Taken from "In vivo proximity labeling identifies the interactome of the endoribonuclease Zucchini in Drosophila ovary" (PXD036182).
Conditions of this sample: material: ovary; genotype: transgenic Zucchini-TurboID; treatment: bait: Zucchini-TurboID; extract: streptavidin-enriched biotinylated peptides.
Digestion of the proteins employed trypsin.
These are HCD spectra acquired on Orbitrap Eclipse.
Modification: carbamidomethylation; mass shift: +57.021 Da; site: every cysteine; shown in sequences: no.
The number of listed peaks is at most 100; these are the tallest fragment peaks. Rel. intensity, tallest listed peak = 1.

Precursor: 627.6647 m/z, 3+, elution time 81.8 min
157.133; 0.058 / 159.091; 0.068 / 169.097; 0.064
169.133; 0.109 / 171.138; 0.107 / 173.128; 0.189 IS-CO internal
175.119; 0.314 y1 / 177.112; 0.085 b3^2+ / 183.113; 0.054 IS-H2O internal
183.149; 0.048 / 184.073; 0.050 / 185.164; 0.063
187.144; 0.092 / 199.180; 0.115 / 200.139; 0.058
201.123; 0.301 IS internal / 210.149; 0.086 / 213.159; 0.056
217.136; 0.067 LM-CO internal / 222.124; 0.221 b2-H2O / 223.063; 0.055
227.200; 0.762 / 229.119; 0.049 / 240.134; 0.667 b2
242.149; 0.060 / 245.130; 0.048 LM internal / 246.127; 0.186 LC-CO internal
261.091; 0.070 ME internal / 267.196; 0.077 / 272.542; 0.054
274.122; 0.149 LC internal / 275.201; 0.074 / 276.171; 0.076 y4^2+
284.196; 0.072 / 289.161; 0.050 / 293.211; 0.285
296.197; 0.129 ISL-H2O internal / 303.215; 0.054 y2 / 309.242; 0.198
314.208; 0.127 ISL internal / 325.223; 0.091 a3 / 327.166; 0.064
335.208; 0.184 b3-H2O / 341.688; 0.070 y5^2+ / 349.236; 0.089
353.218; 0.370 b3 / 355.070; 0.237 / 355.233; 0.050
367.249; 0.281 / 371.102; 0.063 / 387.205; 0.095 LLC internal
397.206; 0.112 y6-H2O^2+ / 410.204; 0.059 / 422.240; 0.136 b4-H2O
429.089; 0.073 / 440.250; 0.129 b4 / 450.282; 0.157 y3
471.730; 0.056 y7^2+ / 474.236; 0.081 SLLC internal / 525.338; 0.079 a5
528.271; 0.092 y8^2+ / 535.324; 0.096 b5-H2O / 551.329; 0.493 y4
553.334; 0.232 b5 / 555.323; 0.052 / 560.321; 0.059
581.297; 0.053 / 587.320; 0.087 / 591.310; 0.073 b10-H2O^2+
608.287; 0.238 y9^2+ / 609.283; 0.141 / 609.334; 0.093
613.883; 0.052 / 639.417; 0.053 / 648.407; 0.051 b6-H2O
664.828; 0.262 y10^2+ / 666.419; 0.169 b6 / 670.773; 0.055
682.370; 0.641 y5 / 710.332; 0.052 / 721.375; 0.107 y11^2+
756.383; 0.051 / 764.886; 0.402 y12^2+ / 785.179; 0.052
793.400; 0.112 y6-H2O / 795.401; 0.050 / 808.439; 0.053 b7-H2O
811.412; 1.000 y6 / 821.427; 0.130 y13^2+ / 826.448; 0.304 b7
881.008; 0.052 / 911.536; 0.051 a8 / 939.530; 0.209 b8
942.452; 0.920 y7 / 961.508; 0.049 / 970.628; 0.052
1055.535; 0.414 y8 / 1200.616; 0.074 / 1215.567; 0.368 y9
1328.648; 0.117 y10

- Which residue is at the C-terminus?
  R, that is, arginine.

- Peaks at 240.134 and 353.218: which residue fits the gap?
  That is a gap of 113.084, so it matches leucine or isoleucine (L/I) (residue mass 113.084).

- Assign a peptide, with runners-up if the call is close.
  [-17.0265]-QKISLLCLMEMTFKR
ID confidence: 99%
Close rivals: n/a

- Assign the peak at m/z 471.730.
  m/z 471.730, ion y7^2+, the last 7 residues (MEMTFKR), charge 2+.